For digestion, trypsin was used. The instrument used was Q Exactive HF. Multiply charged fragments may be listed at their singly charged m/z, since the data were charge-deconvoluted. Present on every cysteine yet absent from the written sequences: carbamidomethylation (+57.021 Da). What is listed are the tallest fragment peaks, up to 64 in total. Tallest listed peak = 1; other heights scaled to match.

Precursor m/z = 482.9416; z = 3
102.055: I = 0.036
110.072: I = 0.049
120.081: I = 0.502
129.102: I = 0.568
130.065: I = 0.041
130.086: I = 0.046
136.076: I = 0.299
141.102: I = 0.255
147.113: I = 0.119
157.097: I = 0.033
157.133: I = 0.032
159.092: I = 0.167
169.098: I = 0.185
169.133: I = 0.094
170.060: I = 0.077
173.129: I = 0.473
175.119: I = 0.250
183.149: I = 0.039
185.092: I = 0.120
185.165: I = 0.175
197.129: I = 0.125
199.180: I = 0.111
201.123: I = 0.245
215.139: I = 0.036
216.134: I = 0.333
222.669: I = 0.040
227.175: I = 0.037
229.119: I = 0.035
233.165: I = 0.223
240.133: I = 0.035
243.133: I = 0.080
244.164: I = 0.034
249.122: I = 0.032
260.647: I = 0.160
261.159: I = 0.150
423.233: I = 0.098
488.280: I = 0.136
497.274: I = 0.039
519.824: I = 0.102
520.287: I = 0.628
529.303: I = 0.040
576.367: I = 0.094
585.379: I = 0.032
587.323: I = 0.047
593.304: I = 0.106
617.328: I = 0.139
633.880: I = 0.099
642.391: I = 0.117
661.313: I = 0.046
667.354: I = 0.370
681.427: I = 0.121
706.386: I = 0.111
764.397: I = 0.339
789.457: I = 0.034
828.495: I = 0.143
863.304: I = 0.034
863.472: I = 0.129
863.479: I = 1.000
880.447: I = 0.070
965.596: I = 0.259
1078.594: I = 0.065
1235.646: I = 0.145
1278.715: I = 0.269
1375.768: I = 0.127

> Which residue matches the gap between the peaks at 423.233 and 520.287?
A residue mass of 97.053, that of proline (P), matches the observed gap of 97.054.

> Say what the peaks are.
* 863.479 = y7
* 520.287 = y4
* 120.081 = imm F
* 667.354 = y5
* 1278.715 = y11
* 141.102 = a2
* 175.119 = y1
* 169.098 = b2
* 260.647 = y4²⁺
* 1375.768 = y12
* 423.233 = y3
* 1078.594 = y9

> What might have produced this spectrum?
APSLSKPVFPTFR, probability 99%

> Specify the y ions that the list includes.
y1, y3, y4, y5, y7, y9, y11 and y12.

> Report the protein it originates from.
ABC transporter domain-containing protein (SMACR_02437, A0A8S8ZUR2), residues 2 to 14.

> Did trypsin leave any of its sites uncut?
Count: 0.

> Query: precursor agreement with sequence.
The theoretical value, m/z 482.9416, yields a relative error of -0.1 ppm.